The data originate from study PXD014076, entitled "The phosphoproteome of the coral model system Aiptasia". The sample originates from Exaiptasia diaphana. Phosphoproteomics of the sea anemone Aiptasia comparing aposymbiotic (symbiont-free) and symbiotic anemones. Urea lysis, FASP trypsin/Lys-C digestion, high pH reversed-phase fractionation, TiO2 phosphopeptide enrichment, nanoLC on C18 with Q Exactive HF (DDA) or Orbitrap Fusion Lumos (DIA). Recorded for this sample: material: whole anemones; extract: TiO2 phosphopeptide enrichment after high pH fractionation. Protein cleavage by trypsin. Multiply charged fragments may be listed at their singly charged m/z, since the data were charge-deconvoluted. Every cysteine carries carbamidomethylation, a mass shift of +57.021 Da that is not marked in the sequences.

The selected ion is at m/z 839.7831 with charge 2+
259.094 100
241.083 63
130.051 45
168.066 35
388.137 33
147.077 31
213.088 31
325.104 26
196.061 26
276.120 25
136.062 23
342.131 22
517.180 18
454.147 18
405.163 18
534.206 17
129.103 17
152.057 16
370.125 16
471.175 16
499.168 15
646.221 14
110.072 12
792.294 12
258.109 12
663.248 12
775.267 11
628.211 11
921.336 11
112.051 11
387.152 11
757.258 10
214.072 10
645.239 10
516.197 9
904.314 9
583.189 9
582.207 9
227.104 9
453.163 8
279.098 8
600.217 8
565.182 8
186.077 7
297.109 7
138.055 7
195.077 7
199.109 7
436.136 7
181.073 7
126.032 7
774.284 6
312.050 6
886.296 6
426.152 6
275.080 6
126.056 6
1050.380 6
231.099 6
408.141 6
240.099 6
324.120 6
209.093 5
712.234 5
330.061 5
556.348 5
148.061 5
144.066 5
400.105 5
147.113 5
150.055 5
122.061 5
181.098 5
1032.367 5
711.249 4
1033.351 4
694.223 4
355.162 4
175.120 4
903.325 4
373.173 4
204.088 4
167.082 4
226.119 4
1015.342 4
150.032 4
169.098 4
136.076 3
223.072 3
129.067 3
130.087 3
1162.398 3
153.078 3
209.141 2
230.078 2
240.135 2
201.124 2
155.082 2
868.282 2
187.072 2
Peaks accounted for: no assignments
Rank 1: not identified